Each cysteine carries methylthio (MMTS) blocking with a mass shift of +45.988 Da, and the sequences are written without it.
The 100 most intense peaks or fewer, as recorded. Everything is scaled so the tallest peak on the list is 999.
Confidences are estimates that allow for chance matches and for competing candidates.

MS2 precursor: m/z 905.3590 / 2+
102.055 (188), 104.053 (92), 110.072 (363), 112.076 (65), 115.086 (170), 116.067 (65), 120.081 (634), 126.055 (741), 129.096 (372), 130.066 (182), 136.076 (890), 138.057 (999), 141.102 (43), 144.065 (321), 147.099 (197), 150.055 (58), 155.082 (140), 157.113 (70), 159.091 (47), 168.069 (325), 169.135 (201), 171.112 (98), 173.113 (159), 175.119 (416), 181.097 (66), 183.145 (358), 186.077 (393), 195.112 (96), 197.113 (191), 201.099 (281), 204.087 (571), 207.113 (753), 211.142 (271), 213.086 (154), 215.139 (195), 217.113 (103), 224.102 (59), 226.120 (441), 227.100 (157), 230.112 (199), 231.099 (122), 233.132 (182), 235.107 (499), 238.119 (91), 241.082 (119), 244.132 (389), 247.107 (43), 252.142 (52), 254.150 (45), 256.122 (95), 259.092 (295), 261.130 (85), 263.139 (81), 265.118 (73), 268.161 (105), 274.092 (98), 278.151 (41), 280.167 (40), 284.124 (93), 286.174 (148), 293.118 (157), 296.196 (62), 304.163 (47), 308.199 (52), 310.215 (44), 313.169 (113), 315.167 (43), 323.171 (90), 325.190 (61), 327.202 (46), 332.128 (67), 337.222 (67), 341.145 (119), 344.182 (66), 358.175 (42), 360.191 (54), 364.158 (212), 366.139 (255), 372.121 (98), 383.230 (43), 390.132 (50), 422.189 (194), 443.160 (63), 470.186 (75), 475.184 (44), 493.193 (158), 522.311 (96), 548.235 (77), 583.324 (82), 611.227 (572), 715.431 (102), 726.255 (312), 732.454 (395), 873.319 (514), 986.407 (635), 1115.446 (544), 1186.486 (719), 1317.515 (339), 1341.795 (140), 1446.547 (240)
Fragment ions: 175.12 y1, 304.16 y2, 611.23 y5, 726.26 y6, 873.32 y7, 986.41 y8, 1115.45 y9, 1186.49 y10, 1317.52 y11, 235.11 b2, 493.19 b4, 358.18 y3-NH3, 475.18 b4-H2O, 207.11 a2, 332.13 EMA internal, 372.12 EEM-H2O internal, 390.13 EEM internal, 102.06 Imm-E, 104.05 Imm-M, 120.08 Imm-F, 136.08 Imm-Y
First choice: AYEEMAELFDSCAER [0.99]
Mods: only the fixed ones | Calculated monoisotopic mass: 1808.7056 Da | Mass error: -1.2 ppm | Cleavages seen: 10 of 14 | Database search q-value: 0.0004 | Taxon: Campylobacter jejuni | Measured neutral mass: 1808.703 Da | Stretches of unproven order: A1-Y2, S11-A13

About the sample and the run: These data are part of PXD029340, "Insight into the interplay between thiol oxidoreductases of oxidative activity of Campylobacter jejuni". Sample source (organism): Campylobacter jejuni subsp. jejuni 81116. Sample details: strain: 81116; genome: CP000814; material: cells; extract: periplasmic proteins (osmotic shock, TCA precipitation); medium: BHI with 5% fetal bovine serum; time: 16-18 h; setting: microaerobic, 37 °C. Digestion protease: trypsin. The measurements were made on Q Exactive.